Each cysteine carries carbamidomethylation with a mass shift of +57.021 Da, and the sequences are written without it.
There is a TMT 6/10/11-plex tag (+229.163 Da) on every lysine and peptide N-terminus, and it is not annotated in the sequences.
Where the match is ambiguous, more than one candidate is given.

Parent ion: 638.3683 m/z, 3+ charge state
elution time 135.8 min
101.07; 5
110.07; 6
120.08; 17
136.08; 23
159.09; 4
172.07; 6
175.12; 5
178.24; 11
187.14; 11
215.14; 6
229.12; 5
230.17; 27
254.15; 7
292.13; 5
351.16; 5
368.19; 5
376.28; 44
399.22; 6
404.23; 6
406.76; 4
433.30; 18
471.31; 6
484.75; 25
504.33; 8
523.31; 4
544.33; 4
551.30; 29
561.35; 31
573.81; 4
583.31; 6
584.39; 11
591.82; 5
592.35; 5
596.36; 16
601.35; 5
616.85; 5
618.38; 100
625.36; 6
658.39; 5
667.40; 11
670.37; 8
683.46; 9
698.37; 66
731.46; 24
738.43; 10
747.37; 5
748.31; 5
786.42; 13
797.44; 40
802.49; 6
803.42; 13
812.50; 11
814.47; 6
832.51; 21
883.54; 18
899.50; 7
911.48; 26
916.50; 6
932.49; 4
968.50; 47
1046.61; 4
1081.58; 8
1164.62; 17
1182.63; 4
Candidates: {"SSFFVNGLTLGGQK": 0.99}
Modified residues: only the fixed ones
Calculated monoisotopic mass: 1912.0824 Da
Mass error: +0.4 ppm
Intensity explained: 64%
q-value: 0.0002
Protein: Profilin (PFN1, A0ABI7ZTY4)
Taxon: Felis catus
Order not fixed by the main ion series: S1-S2
Explained peaks: 376.28 is y(1) | 504.33 is y(2) | 561.35 is y(3) | 618.38 is y(4) | 731.46 is y(5) | 832.51 is y(6) | 404.23 is b(2) | 551.30 is b(3) | 698.37 is b(4) | 797.44 is b(5) | 911.48 is b(6) | 968.50 is b(7) | 1081.58 is b(8) | 1182.63 is b(9) | 544.33 is y(3)-NH3 | 601.35 is y(4)-NH3 | 1164.62 is b(9)-H2O | 523.31 is a(3) | 670.37 is a(4) | 172.07 is int. NG | 187.14 is int. LT-CO | 215.14 is int. LT | 101.07 is imm. Q | 120.08 is imm. F | 230.17 is tag ion

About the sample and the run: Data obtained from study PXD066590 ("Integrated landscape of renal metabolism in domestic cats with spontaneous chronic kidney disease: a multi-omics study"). Source species: Felis catus. Conditions of this sample: material: kidney cortex. Protease for the digest: trypsin. Acquired on Orbitrap Fusion Lumos.